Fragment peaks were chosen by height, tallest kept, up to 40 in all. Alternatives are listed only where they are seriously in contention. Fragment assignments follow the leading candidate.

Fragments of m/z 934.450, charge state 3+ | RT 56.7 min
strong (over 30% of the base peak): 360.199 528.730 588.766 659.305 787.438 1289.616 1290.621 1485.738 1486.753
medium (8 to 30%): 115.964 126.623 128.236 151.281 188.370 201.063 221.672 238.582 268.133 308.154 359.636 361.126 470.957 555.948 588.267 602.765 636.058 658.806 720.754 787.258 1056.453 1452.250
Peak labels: 528.730 = b9^2, 1486.753 = y13+i, 1289.616 = y11, 1485.738 = y13, 787.438 = y7, 360.199 = y3, 1056.453 = b9, 658.806 = b11^2
Leading candidate: YDRAHSNPDFLPVDNC(+57.02)LQSVLGQR, 0.60; another sequence or form, 0.40
Measured neutral mass: 2800.328 Da

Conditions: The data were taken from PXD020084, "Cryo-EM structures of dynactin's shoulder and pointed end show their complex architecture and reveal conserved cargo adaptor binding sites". The analysed material came from Homo sapiens. Structural study of the dynactin complex combining cryo-EM with crosslinking mass spectrometry to build models of the shoulder and pointed end. Purified dynactin was crosslinked with BS3, digested, and crosslinked peptides were enriched by strong cation exchange and size exclusion chromatography fractionation before LC-MS/MS; crosslinks support subunit assignment. Sample details: run type: fraction series; material: purified dynactin complex from brain; treatment: BS3 crosslinking; dose: 1.5 mM BS3; time: 2 hours crosslinking at 4 °C; extract: strong cation exchange crosslink enrichment; fraction: SCX fractions 20-21. The sample was digested using trypsin. What were the spectra measured on? Orbitrap Fusion Lumos.